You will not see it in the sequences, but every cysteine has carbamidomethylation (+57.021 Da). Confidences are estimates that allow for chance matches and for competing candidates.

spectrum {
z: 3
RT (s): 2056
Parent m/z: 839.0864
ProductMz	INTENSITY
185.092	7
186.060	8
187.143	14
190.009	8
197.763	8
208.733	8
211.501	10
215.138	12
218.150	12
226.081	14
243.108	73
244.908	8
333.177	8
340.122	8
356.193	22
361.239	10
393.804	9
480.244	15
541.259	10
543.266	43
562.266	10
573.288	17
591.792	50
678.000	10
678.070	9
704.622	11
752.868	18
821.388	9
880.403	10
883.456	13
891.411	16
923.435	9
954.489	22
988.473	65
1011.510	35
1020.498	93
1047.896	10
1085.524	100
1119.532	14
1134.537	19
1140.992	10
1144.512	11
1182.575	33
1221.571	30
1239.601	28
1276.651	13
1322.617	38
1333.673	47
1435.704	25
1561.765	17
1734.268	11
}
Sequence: LTTETVTHAGPPAGPPPGFNPEEAK
How sure: 99%
Mods: none
Theoretical neutral mass: 2514.2391 Da
Bond coverage: 11 of 24
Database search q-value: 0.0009
Organism: Chaetomium thermophilum
Observed mass: 2514.237 Da
Fragment matches: a2+ (187.143), b2+ (215.138), y2+ (218.150), y10++ (543.266), y5+ (573.288), y11++ (591.792), y15++ (752.868), b8+ (883.456), y8+ (891.411), b9+ (954.489), y9+ (988.473), b10+ (1011.510), y10+ (1085.524), y11+ (1182.575), y12+ (1239.601), b13+ (1276.651), b14+ (1333.673), y16+ (1561.765)

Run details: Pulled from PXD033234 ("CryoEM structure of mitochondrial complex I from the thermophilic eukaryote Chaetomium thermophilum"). Sample origin: Thermochaetoides thermophila. Enzyme: trypsin. Precursors were fragmented using HCD; instrument: Orbitrap Fusion Lumos.